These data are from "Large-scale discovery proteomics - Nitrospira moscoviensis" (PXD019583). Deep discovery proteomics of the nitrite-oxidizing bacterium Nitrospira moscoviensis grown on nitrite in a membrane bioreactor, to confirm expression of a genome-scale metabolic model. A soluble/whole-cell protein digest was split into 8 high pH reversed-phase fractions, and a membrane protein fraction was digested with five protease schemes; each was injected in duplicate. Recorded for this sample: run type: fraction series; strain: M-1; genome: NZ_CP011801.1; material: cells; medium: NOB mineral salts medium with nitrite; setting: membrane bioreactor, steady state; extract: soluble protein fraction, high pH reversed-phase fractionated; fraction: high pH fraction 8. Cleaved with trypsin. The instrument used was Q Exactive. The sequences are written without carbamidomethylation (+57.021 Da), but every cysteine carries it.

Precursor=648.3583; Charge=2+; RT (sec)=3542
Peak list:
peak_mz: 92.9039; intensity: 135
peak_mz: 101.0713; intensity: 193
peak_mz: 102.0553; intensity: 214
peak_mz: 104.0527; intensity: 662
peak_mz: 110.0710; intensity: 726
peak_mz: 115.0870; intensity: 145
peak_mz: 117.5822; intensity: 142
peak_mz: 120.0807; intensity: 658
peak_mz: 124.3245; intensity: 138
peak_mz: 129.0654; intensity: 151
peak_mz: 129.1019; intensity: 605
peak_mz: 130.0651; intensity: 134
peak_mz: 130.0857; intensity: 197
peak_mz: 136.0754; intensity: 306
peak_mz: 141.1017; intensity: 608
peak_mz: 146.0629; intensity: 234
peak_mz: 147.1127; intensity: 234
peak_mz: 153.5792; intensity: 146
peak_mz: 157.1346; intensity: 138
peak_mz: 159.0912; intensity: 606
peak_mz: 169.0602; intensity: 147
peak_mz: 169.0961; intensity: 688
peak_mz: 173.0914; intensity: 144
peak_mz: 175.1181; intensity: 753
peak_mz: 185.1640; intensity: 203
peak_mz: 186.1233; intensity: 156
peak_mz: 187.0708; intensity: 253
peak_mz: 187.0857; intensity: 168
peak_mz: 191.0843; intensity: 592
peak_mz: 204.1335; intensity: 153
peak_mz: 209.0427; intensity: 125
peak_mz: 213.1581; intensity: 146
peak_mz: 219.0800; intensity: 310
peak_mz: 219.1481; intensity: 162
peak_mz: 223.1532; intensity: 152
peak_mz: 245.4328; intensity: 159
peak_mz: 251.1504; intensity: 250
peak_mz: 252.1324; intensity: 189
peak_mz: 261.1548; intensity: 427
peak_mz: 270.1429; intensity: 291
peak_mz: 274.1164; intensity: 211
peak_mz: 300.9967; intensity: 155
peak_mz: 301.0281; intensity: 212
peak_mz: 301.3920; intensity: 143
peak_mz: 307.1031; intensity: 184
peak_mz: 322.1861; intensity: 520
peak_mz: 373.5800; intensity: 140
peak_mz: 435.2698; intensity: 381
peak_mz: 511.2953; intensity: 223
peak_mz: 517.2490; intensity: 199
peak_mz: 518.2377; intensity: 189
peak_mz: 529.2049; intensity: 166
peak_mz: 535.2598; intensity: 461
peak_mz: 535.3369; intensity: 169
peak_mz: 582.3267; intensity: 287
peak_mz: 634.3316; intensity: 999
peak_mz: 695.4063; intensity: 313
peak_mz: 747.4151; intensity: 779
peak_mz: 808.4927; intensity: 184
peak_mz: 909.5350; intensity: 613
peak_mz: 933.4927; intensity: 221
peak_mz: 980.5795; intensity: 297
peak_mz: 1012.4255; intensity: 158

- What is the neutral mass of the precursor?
  1294.702 Da, calculated as (m/z − 1.00728) × 2.

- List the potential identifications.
  MSPATLLAHLNK
Probability: 99%
Next best: none in contention

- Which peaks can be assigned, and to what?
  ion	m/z
imm(M)	104.05
imm(H)	110.07
y1-H2O+	129.10
y1-NH3+	130.09
y1+	147.11
a2+	191.08
b2+	219.08
internal-PAT-H2O	252.13
y2+	261.15
internal-PAT	270.14
internal-LAH	322.19
internal-LLAH	435.27
y4+	511.30
y5+	582.33
y6+	695.41
y7+	808.49
y8+	909.54
y9+	980.58
Probable second peptide in the scan: EGSSWLVQTMR, 2+, precursor 647.31. Ions: y1+ 175.12, b2+ 187.07, y4+ 535.26, y5+ 634.33, y6+ 747.42, y7+ 933.49